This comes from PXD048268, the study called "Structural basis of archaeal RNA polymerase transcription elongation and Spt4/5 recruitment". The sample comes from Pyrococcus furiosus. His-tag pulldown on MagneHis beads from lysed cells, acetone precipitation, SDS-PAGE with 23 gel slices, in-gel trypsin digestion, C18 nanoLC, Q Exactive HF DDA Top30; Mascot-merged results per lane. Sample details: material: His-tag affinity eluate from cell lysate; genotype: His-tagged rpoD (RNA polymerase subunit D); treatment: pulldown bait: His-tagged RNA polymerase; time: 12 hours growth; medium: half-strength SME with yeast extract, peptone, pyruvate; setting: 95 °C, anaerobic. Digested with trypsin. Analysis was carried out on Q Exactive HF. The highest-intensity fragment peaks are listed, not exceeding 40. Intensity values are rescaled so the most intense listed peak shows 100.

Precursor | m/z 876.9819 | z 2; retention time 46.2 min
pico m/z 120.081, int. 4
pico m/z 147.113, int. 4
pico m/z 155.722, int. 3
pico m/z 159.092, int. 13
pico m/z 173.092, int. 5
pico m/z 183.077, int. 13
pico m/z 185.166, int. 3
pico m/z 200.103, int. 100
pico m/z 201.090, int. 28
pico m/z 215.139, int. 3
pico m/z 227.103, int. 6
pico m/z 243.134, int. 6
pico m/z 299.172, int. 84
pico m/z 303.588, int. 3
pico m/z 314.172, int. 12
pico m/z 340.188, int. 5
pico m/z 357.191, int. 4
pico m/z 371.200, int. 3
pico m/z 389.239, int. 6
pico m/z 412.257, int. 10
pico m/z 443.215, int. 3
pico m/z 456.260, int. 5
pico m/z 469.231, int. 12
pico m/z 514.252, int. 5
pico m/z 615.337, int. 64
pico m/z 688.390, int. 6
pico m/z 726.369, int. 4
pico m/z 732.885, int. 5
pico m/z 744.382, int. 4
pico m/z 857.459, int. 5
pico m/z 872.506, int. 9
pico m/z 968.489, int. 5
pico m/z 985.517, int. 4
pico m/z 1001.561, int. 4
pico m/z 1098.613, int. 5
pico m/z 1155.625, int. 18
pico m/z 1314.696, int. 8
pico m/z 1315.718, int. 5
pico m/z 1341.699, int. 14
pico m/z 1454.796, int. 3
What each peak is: y1 (147.113); imm W (159.092); b2-NH3 (183.077); b2 (200.103); internal-LE-CO (215.139); internal-EP (227.103); internal-LE (243.134); b3 (299.172); internal-LEP (340.188); internal-IWG (357.191); y3 (389.239); b4 (412.257); internal-VIWG (456.260); internal-LEPE (469.231); y5 (615.337); y6-H2O (726.369); y6 (744.382); y7 (857.459); y8-NH3 (968.489); y8 (985.517); y9 (1098.613); y10 (1155.625); y11 (1341.699); y12 (1454.796)
Best candidate: AQVIWGIQLEPELEK (99%)
Formula: C81H129N19O24
Calculated mass: 1751.9458 Da
Mass error: +2.0 ppm
Share of listed intensity explained: 79%
Taxon: Pyrococcus furiosus
Precursor neutral mass: 1751.949 Da
Order not fixed by the main ion series: A1-Q2, P11-E12, L13-E14